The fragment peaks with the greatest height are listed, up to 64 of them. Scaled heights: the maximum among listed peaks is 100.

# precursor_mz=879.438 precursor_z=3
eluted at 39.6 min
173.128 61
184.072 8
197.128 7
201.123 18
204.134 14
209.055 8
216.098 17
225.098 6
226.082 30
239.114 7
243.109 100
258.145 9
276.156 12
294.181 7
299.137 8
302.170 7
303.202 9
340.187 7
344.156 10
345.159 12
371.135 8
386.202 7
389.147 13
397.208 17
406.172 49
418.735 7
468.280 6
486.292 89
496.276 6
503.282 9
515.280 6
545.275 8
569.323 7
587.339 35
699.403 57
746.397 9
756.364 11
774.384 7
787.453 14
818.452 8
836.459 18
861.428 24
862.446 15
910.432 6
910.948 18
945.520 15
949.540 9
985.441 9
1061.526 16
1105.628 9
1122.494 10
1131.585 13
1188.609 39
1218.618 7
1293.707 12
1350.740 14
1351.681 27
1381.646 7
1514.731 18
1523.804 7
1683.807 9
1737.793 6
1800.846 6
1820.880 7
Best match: SITNVAMVHC(cam)ETSTGVIHPVAEVGK [0.90]
Modifications: carbamidomethylation on C10
Molecular formula: C112H186N32O37S2
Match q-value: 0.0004
Neutral mass: 2635.292 Da
Residues the ladder does not order: S1-I2, N4-V5, A6-V8, E11-T12, S13-T14, G15-V16, P19-V20, A21-E22, G24-K25
Peak annotations:
173.128 61 "a2+"
184.072 8 "none"
197.128 7 "none"
201.123 18 "b2+"
204.134 14 "y2+"
209.055 8 "none"
216.098 17 "none"
225.098 6 "none"
226.082 30 "none"
239.114 7 "none"
243.109 100 "none"
258.145 9 "internal TGV"
276.156 12 "none"
294.181 7 "none"
299.137 8 "none"
302.170 7 "b3+"
303.202 9 "y3+"
340.187 7 "none"
344.156 10 "none"
345.159 12 "none"
371.135 8 "none"
386.202 7 "internal TNVA"
389.147 13 "none"
397.208 17 "internal PVAE"
406.172 49 "none"
418.735 7 "y8++"
468.280 6 "none"
486.292 89 "none"
496.276 6 "internal PVAEV"
503.282 9 "y5+"
515.280 6 "b5+"
545.275 8 "none"
569.323 7 "none"
587.339 35 "none"
699.403 57 "y7+"
746.397 9 "none"
756.364 11 "none"
774.384 7 "none"
787.453 14 "none"
818.452 8 "y8-H2O+"
836.459 18 "y8+"
861.428 24 "none"
862.446 15 "none"
910.432 6 "none"
910.948 18 "y17++"
945.520 15 "none"
949.540 9 "y9+"
985.441 9 "none"
1061.526 16 "y20++"
1105.628 9 "y11+"
1122.494 10 "none"
1131.585 13 "none"
1188.609 39 "none"
1218.618 7 "y23++"
1293.707 12 "y13+"
1350.740 14 "none"
1351.681 27 "none"
1381.646 7 "none"
1514.731 18 "none"
1523.804 7 "y15+"
1683.807 9 "y16+"
1737.793 6 "none"
1800.846 6 "b17+"
1820.880 7 "y17+"
Probably mixed in: NQYYGGESASITPLEK (2+), giving 243.109 = b2+ | 276.156 = y2+ | 406.172 = b3+ | 486.292 = y4+ | 587.339 = y5+ | 787.453 = y7+ | 945.520 = y9+ | 1131.585 = y11+ | 1188.609 = y12+ | 1514.731 = y14+

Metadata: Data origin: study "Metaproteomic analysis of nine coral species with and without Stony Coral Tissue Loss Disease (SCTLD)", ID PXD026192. Conditions of this sample: organism: Dichocoenia stokesii; material: coral nubbin (tissue with skeleton). The protease used was trypsin. For these measurements the instrument was Orbitrap Fusion Lumos.